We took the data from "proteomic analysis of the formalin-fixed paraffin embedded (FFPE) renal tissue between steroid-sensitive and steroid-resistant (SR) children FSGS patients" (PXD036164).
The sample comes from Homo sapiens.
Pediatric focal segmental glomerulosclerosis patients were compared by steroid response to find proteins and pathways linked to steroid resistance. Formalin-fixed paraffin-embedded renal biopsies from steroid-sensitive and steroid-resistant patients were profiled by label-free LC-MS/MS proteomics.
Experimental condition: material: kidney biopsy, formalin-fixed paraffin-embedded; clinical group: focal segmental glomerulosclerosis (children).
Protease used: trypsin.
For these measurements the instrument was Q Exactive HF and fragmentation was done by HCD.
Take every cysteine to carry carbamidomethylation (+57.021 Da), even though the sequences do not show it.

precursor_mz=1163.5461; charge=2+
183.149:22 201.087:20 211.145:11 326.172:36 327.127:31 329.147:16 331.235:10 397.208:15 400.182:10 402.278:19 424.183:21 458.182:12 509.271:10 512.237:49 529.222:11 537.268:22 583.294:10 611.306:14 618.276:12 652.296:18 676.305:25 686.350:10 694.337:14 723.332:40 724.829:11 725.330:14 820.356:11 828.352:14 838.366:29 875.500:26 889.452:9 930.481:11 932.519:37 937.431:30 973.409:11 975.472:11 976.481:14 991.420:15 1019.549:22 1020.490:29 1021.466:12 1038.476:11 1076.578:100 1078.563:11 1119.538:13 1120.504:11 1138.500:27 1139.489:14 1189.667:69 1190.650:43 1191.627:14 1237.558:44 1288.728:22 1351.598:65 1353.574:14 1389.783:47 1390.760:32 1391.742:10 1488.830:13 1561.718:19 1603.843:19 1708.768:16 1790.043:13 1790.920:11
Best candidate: AAADSTSHSYFVNPLFAGAEAEA, probability 90%
Modified residues: none | Precursor mass error: +9.8 ppm | Bonds covered: 9 of 22 | Protein's organism: Homo sapiens | Observed mass: 2325.078 Da
Annotated peaks: 201.087 -> y2-H2O | 329.147 -> b4 | 529.222 -> y6-H2O | 618.276 -> y7 | 676.305 -> b13²⁺ | 724.829 -> b14²⁺ | 725.330 -> b14²⁺ 13C | 828.352 -> b9 | 973.409 -> b10-H2O | 975.472 -> y10 | 991.420 -> b10 | 1138.500 -> b11 | 1237.558 -> b12 | 1351.598 -> b13 | 1561.718 -> b15